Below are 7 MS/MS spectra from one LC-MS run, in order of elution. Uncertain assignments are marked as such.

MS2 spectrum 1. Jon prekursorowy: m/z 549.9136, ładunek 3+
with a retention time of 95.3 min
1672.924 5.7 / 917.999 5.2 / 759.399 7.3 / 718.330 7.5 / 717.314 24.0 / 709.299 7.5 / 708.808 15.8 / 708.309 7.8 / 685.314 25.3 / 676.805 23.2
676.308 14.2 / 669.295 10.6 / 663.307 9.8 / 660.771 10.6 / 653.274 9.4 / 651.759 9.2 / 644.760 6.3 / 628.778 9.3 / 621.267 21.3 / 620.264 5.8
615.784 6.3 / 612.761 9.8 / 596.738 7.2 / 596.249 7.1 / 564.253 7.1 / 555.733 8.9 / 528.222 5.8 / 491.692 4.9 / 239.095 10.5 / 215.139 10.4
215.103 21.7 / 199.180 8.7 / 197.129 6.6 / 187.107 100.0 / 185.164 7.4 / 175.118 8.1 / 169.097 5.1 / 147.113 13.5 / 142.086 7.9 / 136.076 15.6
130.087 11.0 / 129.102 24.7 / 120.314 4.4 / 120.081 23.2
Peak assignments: 129.102 [y1-H2O], 130.087 [y1-NH3], 136.076 [Y immonium], 147.113 [y1], 169.097 [int. PA], 187.107 [a2], 197.129 [int. LT-H2O], 215.103 [b2], 215.139 [int. LT], 564.253 [y10-CH4SO^2], 596.249 [y10^2], 628.778 [y11-CH4SO^2], 651.759 [y11-H2O^2], 660.771 [y11^2], 685.314 [y12-CH4SO^2], 708.309 [y12-H2O^2], 708.808 [y12-NH3^2], 717.314 [y12^2]
ID: DVIEYALTEM(ox)PANK + a calcium ion in place of two protons (+37.947 Da) (site open)
Reliability: 0.40
Neutral mass: 1646.719 Da

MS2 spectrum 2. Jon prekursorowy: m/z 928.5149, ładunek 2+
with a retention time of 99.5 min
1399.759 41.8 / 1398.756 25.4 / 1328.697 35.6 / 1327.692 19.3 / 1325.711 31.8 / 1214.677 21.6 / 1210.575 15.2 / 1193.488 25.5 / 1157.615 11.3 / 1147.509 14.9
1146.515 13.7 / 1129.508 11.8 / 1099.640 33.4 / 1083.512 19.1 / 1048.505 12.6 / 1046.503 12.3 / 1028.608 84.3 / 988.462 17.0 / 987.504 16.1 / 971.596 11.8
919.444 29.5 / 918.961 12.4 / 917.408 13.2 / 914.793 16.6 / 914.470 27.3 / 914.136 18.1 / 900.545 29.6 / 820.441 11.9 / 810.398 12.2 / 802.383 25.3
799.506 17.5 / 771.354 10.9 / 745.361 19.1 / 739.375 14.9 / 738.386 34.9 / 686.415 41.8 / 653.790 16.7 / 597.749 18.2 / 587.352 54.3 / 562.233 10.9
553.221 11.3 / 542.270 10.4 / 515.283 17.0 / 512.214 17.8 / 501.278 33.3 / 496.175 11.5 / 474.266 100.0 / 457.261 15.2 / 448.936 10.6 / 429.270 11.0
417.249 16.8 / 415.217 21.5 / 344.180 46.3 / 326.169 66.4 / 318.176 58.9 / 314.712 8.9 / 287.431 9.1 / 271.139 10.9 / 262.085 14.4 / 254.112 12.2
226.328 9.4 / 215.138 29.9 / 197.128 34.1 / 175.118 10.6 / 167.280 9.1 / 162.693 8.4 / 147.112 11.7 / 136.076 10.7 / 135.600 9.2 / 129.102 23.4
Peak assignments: 129.102 [y1-H2O], 147.112 [y1], 197.128 [b2-H2O], 215.138 [b2], 271.139 [int. GVGG], 318.176 [y4], 326.169 [b3-H2O], 344.180 [b3], 415.217 [int. TEIA], 417.249 [y5], 429.270 [a4], 457.261 [b4], 474.266 [y6], 587.352 [y7], 686.415 [y8], 739.375 [b7-H2O], 799.506 [y9], 810.398 [b8-H2O], 900.545 [y10], 971.596 [y11], 1028.608 [y12], 1099.640 [y13], 1214.677 [y14], 1328.697 [y15], 1399.759 [y16]
ID: ITEIANN(deam)AGATIVIGVGGGK
Reliability: 0.95
Modified residues: deamidation on N7
Matched intensity: 54%
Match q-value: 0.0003
Source protein: Glycerol dehydrogenase (gldA, A0ABM5LTC0)
Neutral mass: 1855.015 Da

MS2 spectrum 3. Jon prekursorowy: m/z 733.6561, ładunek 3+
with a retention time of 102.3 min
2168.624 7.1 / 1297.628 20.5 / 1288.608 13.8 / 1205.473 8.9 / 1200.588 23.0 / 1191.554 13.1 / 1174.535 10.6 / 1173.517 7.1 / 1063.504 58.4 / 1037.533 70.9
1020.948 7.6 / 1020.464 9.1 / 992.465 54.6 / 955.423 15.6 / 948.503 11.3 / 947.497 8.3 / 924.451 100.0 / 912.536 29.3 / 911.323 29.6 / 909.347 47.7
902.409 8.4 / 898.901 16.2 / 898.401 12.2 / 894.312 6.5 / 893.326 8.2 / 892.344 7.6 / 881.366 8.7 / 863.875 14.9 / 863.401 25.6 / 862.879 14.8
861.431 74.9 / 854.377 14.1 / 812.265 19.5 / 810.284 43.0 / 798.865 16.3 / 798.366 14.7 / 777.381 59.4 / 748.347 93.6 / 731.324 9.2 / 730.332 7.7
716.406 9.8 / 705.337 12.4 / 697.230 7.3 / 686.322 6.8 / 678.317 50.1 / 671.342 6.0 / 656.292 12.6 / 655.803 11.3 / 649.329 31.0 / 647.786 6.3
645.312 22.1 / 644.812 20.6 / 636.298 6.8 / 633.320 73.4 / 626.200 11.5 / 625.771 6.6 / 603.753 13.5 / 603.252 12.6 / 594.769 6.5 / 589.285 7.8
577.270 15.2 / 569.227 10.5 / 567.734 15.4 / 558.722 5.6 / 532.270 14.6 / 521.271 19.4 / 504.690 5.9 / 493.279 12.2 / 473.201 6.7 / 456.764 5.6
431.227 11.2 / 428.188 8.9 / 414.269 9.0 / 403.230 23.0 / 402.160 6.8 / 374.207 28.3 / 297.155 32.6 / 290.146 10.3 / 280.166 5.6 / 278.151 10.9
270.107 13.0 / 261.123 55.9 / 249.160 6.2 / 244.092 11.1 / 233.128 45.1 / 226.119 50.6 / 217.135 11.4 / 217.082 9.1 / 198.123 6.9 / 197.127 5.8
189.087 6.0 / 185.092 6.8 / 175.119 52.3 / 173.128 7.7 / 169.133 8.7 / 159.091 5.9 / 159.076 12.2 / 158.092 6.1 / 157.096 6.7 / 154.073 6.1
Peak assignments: 158.092 [y1-NH3], 159.076 [b2], 175.119 [y1], 270.107 [b3-H2O], 290.146 [y2], 297.155 [int. PQA], 402.160 [b4], 403.230 [y3], 431.227 [y7^2], 473.201 [b5], 532.270 [y4], 626.200 [b6], 633.320 [y5], 636.298 [y11-NH3^2], 644.812 [y11^2], 645.312 [y11^2 iso1], 697.230 [b7], 730.332 [y6-H2O], 731.324 [y6-NH3], 748.347 [y6], 812.265 [b8], 861.431 [y7], 863.875 [y15^2], 893.326 [b9-H2O], 894.312 [b9-NH3], 911.323 [b9], 992.465 [y8], 1020.948 [y18^2], 1063.504 [y9], 1174.535 [y10-NH3], 1191.554 [y10], 1288.608 [y11]
ID: ASENAEADVPQAMIDTELDR with an aluminium ion in place of three protons (+23.958 Da); the site is not settled
Reliability: 0.90
Source protein: Trigger factor (tig, A0ABM5LZT8)
Neutral mass: 2197.946 Da

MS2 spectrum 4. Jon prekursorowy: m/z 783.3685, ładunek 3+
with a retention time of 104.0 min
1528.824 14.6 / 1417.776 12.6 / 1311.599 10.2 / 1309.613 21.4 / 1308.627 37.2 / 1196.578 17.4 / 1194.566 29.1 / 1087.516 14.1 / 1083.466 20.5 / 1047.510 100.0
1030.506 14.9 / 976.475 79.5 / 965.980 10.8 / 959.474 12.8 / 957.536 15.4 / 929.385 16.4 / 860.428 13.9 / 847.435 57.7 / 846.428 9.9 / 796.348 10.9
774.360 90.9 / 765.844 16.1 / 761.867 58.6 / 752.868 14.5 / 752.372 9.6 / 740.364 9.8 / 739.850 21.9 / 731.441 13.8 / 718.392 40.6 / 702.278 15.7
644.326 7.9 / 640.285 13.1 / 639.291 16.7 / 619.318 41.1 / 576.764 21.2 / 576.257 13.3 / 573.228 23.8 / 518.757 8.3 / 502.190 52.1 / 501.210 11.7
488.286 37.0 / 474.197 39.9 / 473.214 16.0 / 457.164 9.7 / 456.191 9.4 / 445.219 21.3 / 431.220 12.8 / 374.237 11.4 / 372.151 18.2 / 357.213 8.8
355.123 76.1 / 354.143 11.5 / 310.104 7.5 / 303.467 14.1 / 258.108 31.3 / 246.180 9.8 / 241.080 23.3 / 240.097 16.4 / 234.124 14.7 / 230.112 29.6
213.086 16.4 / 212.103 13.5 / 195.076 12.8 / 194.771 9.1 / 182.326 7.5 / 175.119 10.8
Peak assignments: 445.219 [b7^2], 518.757 [b8^2], 576.257 [b9^2], 576.764 [b9^2 iso1], 639.291 [b5], 644.326 [y5], 752.372 [b6], 1196.578 [y9], 1311.599 [y10]
ID: YGFRDIHFDFEYLRPEDK via the M+1 peak
Reliability: 0.35
Neutral mass: 2347.084 Da (M+1 peak)

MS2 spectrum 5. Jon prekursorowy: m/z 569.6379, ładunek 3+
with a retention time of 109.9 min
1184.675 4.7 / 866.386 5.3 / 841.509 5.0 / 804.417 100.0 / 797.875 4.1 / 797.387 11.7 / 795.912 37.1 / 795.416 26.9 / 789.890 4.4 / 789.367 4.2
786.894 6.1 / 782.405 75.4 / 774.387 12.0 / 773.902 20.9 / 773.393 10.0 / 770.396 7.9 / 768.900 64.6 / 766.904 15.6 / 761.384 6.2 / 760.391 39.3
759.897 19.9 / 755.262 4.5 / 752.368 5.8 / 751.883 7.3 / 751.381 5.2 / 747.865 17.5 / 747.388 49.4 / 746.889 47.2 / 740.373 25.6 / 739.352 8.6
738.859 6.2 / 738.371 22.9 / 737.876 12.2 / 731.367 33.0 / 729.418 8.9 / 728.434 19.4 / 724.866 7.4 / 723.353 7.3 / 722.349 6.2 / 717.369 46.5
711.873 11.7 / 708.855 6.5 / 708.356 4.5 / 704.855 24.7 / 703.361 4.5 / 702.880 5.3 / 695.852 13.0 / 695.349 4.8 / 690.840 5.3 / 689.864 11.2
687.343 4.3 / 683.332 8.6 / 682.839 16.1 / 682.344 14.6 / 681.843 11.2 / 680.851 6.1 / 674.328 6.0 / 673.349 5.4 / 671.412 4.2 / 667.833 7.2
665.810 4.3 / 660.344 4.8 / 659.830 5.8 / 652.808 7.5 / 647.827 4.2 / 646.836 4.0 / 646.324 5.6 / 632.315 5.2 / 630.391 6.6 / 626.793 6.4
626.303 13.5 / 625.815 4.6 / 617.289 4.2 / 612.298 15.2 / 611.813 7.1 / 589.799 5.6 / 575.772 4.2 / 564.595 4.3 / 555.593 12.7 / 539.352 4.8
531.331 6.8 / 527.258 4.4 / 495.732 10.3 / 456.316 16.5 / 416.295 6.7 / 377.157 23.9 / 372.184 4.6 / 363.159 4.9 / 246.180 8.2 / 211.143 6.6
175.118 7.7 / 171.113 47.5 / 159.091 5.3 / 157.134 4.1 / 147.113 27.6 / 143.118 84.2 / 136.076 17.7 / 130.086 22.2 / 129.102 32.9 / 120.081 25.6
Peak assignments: 129.102 [y1-H2O], 130.086 [y1-NH3], 143.118 [a2], 147.113 [y1], 171.113 [b2], 246.180 [y2], 372.184 [b4], 456.316 [y4], 539.352 [y5-H2O], 611.813 [y11^2], 671.412 [y6], 702.880 [y13-H2O^2], 703.361 [y13-NH3^2], 711.873 [y13^2], 728.434 [y7], 759.897 [y14-H2O^2], 760.391 [y14-NH3^2], 768.900 [y14^2], 795.416 [y15-H2O^2], 795.912 [y15-NH3^2], 804.417 [y15^2], 841.509 [y8], 866.386 [b8]
ID: VANSITELIGNTPIVK with a calcium ion in place of two protons (+37.947 Da); the site is not settled
Reliability: 0.90
Source protein: Cysteine synthase (BATR1942_18975, A0ABN3ZKM5)
Neutral mass: 1705.892 Da

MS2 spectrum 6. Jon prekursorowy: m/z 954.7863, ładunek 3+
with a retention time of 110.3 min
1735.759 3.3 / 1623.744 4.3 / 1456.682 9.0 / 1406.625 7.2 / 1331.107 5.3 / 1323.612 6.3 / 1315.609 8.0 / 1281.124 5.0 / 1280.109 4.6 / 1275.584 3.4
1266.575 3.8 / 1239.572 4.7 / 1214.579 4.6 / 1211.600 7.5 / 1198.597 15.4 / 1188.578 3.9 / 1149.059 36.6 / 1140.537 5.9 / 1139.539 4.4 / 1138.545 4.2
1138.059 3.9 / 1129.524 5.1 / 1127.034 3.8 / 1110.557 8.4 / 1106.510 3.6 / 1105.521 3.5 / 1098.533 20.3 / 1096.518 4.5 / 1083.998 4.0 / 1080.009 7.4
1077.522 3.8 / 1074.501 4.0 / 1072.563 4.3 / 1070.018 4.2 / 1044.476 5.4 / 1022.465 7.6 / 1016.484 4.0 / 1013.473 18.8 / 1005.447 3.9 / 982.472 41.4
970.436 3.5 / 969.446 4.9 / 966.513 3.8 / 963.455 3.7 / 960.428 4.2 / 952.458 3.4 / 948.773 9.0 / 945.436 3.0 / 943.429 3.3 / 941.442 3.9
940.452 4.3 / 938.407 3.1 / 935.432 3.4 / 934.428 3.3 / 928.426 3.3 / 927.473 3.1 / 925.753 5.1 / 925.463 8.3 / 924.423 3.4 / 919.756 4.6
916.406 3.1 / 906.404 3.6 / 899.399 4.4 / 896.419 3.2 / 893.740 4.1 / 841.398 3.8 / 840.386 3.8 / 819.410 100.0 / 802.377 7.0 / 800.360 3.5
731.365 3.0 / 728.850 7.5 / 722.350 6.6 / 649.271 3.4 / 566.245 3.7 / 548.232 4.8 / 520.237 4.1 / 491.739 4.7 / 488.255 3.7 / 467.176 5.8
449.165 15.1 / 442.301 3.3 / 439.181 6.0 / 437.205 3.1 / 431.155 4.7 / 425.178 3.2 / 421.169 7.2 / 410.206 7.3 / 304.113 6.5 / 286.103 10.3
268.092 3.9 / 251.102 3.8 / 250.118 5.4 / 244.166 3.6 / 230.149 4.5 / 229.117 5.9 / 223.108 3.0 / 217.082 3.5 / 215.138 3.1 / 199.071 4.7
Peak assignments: 199.071 [b2-H2O], 215.138 [int. IT], 217.082 [b2], 223.108 [int. SY-CO], 230.149 [int. TK], 251.102 [int. SY], 286.103 [b3-H2O], 304.113 [b3], 410.206 [y8^2], 437.205 [int. SSYV], 439.181 [a4], 449.165 [b4-H2O], 467.176 [b4], 488.255 [y5], 491.739 [y9^2], 548.232 [b5-H2O], 566.245 [b5], 649.271 [b6-H2O], 722.350 [y7], 728.850 [y14^2], 802.377 [y8-NH3], 819.410 [y8], 906.404 [y17^2], 948.773 [p-H2O^3], 982.472 [y9], 1013.473 [y19^2], 1022.465 [b19^2], 1070.018 [y20^2], 1098.533 [y21^2], 1105.521 [b21-H2O^2], 1110.557 [y10], 1140.537 [y22-NH3^2], 1149.059 [y22^2], 1198.597 [b11], 1211.600 [y11], 1280.109 [y24^2], 1323.612 [y25^2], 1406.625 [b13], 1456.682 [y14]
ID: ESSYVTGITLFADGGMTKYPSFQAGRG with a sodium ion in place of a proton (+21.982 Da); the site is not settled
Reliability: 0.90
Source protein: Glucose-1-dehydrogenase (BATR1942_20675, A0ABM5M4J9)
Neutral mass: 2861.337 Da

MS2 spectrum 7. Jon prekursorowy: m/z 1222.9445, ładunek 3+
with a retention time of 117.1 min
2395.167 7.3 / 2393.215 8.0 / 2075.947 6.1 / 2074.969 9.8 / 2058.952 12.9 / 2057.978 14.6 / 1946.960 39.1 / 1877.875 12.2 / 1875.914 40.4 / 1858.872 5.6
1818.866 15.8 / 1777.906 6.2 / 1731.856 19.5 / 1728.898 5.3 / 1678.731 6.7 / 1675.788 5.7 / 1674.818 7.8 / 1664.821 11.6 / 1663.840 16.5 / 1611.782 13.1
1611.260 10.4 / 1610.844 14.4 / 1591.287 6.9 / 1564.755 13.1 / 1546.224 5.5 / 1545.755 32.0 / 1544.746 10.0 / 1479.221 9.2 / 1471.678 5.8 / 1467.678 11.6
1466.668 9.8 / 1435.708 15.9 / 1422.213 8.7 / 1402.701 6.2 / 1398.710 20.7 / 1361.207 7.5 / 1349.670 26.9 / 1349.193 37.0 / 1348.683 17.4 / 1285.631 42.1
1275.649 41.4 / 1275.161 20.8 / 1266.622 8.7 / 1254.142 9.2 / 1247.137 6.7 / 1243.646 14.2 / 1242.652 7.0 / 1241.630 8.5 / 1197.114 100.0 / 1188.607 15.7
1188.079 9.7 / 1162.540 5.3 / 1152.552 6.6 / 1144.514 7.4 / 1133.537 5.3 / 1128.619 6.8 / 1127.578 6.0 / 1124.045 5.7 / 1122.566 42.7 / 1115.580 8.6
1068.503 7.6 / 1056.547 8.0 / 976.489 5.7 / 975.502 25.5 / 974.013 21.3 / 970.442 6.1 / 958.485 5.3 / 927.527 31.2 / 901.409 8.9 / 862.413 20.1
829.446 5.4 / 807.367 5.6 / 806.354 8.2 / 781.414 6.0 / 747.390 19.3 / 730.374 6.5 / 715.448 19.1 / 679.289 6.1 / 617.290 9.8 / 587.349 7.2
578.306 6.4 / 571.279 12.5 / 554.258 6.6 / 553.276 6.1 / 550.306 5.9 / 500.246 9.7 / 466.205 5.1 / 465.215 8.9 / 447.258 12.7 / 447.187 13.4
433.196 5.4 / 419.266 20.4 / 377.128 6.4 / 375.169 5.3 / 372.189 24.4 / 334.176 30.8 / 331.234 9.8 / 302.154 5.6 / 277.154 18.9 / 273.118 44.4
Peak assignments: 277.154 [b2], 302.154 [int. GIM], 334.176 [b3], 377.128 [int. MMN], 419.266 [a4], 447.187 [int. PSFD], 447.258 [b4], 466.205 [int. NFFG], 550.306 [a5], 578.306 [b5], 587.349 [y5], 617.290 [int. PSFDGL], 715.448 [y6], 806.354 [b7-NH3], 927.527 [y8], 970.442 [b8], 974.013 [y18^2], 1056.547 [y9], 1188.079 [y22-H2O^2], 1188.607 [y22-NH3^2], 1197.114 [y22^2], 1241.630 [y11], 1266.622 [y24-NH3^2], 1275.161 [y24^2], 1348.683 [y25^2], 1349.193 [y25^2 iso1], 1422.213 [y26^2], 1435.708 [y13], 1467.678 [b27-NH3^2], 1479.221 [y27^2], 1544.746 [y28^2], 1564.755 [y14], 1663.840 [y15], 2393.215 [y22]
ID: YIGIMMNFFGVPSFDGLIVEGHNAEPDKAQQIK via the M+1 peak
Reliability: 0.99
Modified residues: none
Matched intensity: 39%
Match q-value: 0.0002
Source protein: FMN dependent NADH:quinone oxidoreductase (azoR, A0ABM5M1B0)
Neutral mass: 3665.812 Da (M+1 peak)

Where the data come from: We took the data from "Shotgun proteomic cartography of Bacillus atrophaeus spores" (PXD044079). The analysed material came from Bacillus atrophaeus ATCC 9372. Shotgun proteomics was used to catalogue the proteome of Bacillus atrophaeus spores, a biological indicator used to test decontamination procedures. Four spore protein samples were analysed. Peptides were generated by digestion with trypsin. The peptides were measured on Q Exactive HF.